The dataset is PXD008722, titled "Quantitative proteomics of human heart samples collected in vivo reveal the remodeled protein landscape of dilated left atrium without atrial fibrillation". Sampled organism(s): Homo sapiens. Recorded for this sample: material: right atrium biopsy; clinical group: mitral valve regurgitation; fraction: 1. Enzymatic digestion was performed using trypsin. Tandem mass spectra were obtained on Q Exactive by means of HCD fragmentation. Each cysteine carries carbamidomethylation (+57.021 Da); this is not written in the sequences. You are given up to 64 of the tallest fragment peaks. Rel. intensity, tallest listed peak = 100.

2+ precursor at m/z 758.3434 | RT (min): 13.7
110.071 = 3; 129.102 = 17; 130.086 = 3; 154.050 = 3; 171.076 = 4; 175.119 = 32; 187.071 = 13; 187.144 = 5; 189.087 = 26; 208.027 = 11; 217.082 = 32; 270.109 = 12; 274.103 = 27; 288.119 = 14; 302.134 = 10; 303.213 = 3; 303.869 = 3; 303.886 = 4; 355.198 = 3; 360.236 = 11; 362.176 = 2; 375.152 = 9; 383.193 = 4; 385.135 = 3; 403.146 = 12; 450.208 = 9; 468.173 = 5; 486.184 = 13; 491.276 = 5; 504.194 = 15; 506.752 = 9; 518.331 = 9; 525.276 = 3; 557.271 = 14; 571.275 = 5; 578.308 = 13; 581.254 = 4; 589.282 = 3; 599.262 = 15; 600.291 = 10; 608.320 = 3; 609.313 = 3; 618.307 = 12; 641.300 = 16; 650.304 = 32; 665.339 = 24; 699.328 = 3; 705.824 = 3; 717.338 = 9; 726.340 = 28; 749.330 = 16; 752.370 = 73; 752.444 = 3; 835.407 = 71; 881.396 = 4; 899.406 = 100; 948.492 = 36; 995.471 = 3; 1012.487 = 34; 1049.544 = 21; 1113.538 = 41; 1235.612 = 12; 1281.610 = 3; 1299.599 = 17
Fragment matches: 175.119 -> y_1; 303.213 -> y_2; 360.236 -> y_3; 491.276 -> y_4; 578.308 -> y_5; 665.339 -> y_6; 752.370 -> y_7; 899.406 -> y_8; 450.208 -> y_8++; 1012.487 -> y_9; 506.752 -> y_9++; 1113.538 -> y_10; 557.271 -> y_10++; 1299.599 -> y_12; 650.304 -> y_12++; 217.082 -> b_2; 274.103 -> b_3; 403.146 -> b_4; 504.194 -> b_5; 835.407 -> y_8-CH4SO; 881.396 -> y_8-H2O; 948.492 -> y_9-CH4SO; 995.471 -> y_9-NH3; 1049.544 -> y_10-CH4SO; 525.276 -> y_10-CH4SO++; 1235.612 -> y_12-CH4SO; 618.307 -> y_12-CH4SO++; 641.300 -> y_12-H2O++; 705.824 -> y_13-H2O++; 385.135 -> b_4-H2O; 486.184 -> b_5-H2O; 599.262 -> b_6-H2O; 189.087 -> a_2; 375.152 -> a_4; 726.340 -> p-CH4SO++; 749.330 -> p-H2O++; 187.071 -> internal EG; 270.109 -> internal GET-H2O; 288.119 -> internal GET; 362.176 -> internal TIM[Oxidation]
Interpretation: SEGETIM[Oxidation]SSSMGKR [0.99]
Chemical formula: C58H102N18O25S2 | Mass error: +1.2 ppm | Matched intensity: 87% | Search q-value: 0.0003 | Protein: Coatomer subunit delta (ARCN1, P48444) | Protein's organism: Homo sapiens | Residues whose order the peaks leave open: S1-E2